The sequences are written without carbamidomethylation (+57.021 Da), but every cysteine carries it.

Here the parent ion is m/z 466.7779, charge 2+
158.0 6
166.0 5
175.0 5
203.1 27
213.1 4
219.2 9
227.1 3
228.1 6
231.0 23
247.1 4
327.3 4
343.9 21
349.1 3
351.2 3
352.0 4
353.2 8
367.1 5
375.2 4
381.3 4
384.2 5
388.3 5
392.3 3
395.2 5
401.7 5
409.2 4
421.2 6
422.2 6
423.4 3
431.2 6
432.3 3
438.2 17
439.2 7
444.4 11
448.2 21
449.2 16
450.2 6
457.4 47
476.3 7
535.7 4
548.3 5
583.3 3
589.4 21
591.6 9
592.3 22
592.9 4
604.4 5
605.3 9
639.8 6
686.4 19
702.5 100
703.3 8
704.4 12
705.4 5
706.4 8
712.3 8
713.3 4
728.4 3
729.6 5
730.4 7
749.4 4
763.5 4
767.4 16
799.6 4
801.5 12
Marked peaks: y(3) at 375.2; y(4) at 476.3; y(5) at 589.4; y(6) at 702.5; y(7) at 801.5; b(2) at 231.0; b(4) at 457.4; b(2)-H2O at 213.1; a(2) at 203.1; y(6) M+1 at 703.3
Top candidate: MVLLTVEK
Confidence in the match: probable, 95%
PTMs: none
Formula: C42H77N9O12S
Explained intensity: 40%
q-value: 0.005
Protein: S-adenosyl-L-methionine: L-methionine S-methyltransferase (MXAN_1123, Q1DD90)
Location: 480-487
Species: Myxococcus xanthus
Residues the ladder does not order: V6-K8

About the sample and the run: Organism: Myxococcus xanthus DK 1622. The sample: strain: DK1622; material: colony cells from interaction zone; medium: CTT agar (1.5%); pairing: wild type with wild type (non-boundary); genotype: wild type. For digestion, trypsin was used. Peptides were fragmented with CID and the spectra were recorded on LTQ Orbitrap Velos. The fragment scans are low resolution (about ±0.5 m/z).